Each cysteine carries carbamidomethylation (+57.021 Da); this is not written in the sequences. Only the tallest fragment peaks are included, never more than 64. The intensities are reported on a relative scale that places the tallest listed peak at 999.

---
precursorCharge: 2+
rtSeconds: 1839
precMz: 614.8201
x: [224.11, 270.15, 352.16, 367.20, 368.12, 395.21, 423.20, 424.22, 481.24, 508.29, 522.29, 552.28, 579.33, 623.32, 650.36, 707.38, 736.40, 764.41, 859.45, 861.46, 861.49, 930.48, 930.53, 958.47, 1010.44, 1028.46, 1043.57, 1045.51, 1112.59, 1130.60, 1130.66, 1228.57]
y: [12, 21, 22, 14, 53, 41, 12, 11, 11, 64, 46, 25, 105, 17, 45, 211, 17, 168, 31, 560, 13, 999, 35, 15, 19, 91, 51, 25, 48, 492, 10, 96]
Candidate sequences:
1. ASPPGAALASGSSR	toss-up, 60%
2. something unlisted	toss-up, 40%
Observed mass: 1227.626 Da
Identified fragments: b6 481.24; b7 552.28; b9 736.40

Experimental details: Organism(s): Homo sapiens. HEK293T cells expressing GFP-fused SRC kinase domain variants were compared with GFP-only control cells. Phosphopeptides were enriched and analysed by phosphoproteomics to study the effects of the variants. The sample: strain: HEK293T; material: cell lysate; extract: TiO2 phosphopeptide enrichment; genotype: GFP only (control). The sample was digested using trypsin.